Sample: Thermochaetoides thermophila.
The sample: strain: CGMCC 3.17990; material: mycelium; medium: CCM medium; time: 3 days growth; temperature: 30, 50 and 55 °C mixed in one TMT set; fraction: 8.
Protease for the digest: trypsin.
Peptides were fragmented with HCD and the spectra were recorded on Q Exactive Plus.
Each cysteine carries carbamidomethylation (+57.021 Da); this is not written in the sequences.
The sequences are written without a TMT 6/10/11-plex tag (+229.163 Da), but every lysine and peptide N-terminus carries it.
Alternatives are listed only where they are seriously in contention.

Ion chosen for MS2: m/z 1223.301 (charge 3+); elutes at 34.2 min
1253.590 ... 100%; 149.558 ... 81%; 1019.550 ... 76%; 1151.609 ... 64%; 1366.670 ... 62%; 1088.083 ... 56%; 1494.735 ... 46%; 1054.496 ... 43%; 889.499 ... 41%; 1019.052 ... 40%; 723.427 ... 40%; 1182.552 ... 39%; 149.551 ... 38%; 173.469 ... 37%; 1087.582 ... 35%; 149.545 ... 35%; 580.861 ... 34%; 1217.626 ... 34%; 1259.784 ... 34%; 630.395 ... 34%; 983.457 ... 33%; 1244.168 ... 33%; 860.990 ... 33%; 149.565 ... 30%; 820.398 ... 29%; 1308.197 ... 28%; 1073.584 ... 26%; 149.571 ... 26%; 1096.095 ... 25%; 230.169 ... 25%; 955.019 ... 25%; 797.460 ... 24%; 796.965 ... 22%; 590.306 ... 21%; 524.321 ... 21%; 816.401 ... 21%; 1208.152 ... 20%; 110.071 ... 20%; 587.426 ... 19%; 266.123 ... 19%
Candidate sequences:
  KQFGQLVGEFQGMQHQIAQAYTEICAAR: 99%
Mods: only the fixed ones | Elemental formula: C156[13C]8H257N43[15N]2O46S2 | Theoretical neutral mass: 3666.8805 Da | Explained intensity: 76% | Bond coverage: 18 of 27 | Source protein: Short/branched chain specific acyl-CoA dehydrogenase, mitochondrial (CTHT_0037110, G0S7P9) | Species: Chaetomium thermophilum | Observed mass: 3666.881 Da
Interpreted peaks: [(590.306, "y5+"), (820.398, "y7+"), (983.457, "y8+"), (1054.496, "y9+"), (1182.552, "y10+"), (1253.590, "y11+"), (1366.670, "y12+"), (1494.735, "y13+"), (816.401, "y14++"), (587.426, "b1+"), (524.321, "b5++"), (580.861, "b6++"), (1259.784, "b7+"), (630.395, "b7++"), (723.427, "b9++"), (796.965, "b10++"), (860.990, "b11++"), (889.499, "b12++"), (955.019, "b13++"), (1019.052, "b14++"), (1087.582, "b15++"), (1151.609, "b16++"), (1208.152, "b17++"), (1217.626, "parent-NH3+++"), (266.123, "int QH"), (110.071, "immonium H"), (230.169, "tag ion"), (797.460, "b10++ 13C"), (1019.550, "b14++ 13C"), (1088.083, "b15++ 13C")]